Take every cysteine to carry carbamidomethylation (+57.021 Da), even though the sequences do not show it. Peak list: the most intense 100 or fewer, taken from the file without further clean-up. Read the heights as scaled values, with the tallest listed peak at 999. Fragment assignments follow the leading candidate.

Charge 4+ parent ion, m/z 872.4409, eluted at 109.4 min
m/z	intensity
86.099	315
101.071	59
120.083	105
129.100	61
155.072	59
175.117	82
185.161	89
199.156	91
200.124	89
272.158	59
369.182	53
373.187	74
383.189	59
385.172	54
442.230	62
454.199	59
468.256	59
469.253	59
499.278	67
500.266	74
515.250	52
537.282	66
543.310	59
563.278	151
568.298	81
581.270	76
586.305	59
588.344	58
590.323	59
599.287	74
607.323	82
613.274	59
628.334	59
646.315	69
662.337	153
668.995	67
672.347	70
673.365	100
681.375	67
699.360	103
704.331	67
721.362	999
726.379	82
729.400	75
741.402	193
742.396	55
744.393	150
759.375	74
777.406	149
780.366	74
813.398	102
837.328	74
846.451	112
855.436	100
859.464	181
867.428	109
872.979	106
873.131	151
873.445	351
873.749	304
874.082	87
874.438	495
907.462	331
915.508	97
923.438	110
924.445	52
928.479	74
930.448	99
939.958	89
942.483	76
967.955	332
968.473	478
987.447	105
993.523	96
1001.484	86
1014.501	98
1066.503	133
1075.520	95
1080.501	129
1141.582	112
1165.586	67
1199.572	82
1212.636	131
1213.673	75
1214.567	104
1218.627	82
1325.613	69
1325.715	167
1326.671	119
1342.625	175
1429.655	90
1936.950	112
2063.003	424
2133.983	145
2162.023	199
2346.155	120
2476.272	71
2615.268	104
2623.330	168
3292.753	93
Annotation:
175.12  y1 +R
721.36  y7
923.44  y9 +SD
967.96  y18++
2063.00  y19 +Q
2162.02  y20 +V
2346.16  y22 +AL
272.16  b3 +LSA
628.33  b6 +LQD
741.40  b7 +I
855.44  b8 +N
942.48  b9 +S
1141.58  b11 +AQ
1212.64  b12 +A
1325.72  b13 +L
1218.63  b23++
704.33  y7-NH3
930.45  y17-H2O++
2615.27  y25-NH3
86.10  immonium L/I
101.07  immonium Q
924.45  y9 M+1
Candidate: LSALQDINSAQALVQGADEILREQSDPGSYAAR [good, 90%]
Monoisotopic mass: 3485.7387 Da | Error: -1.2 ppm | Intensity explained: 32% | Cleavages seen: 14 of 32 | Measured neutral mass: 3485.734 Da

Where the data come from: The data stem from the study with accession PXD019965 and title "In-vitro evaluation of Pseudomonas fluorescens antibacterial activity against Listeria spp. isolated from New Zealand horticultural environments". The sample is from Pseudomonas fluorescens. Sample details: material: cells; medium: BHI broth; time: 24 h growth; extract: whole-cell lysate, tryptic digest. Proteins were subjected to digestion with trypsin. Spectra from TripleTOF 6600.